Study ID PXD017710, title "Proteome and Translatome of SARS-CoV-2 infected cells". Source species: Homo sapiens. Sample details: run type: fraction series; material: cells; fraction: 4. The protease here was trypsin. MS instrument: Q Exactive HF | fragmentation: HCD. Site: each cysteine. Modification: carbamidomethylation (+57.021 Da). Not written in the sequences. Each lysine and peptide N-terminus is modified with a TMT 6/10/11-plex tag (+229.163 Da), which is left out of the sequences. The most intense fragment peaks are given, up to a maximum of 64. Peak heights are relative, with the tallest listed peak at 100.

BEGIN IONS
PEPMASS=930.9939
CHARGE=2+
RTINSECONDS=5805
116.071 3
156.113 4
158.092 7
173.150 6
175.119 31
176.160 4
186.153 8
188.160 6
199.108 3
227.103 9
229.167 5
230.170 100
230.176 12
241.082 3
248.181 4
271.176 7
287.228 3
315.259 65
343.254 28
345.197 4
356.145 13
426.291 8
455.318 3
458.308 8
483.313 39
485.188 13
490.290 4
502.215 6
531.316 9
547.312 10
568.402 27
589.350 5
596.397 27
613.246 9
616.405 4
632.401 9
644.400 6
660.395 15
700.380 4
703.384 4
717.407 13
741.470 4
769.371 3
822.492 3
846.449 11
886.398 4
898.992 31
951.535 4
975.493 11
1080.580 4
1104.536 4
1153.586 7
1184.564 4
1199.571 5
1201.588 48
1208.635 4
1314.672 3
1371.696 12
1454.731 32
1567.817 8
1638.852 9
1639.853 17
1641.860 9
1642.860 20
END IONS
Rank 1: IM[+15.9949]GIPEEEQMGLLR
Estimated confidence: confident, 99%
Calculated mass: 1859.9688 Da | Precursor error: +2.4 ppm | Intensity explained: 73% | Taxon: Homo sapiens | Residues whose order the peaks leave open: G11-L13
Ion assignments:
y1-NH3: 158.09
y1: 175.12
intact tag: 230.17
y2-NH3: 271.18
a1: 315.26
b1: 343.25
internal-PEE: 356.15
b2-CH4SO: 426.29
y4: 458.31
b3-CH4SO: 483.31
internal-PEEE: 485.19
b2: 490.29
b3: 547.31
y5: 589.35
b4-CH4SO: 596.40
internal-PEEEQ: 613.25
a4: 632.40
b4: 660.40
y6-NH3: 700.38
y6: 717.41
b6-CH4SO: 822.49
y7: 846.45
precursor-CH4SO++: 898.99
b7-CH4SO: 951.54
y8: 975.49
b8-CH4SO: 1080.58
y9: 1104.54
y10-NH3: 1184.56
y10: 1201.59
b9-CH4SO: 1208.64
y11: 1314.67
y12: 1371.70
y13-CH4SO: 1454.73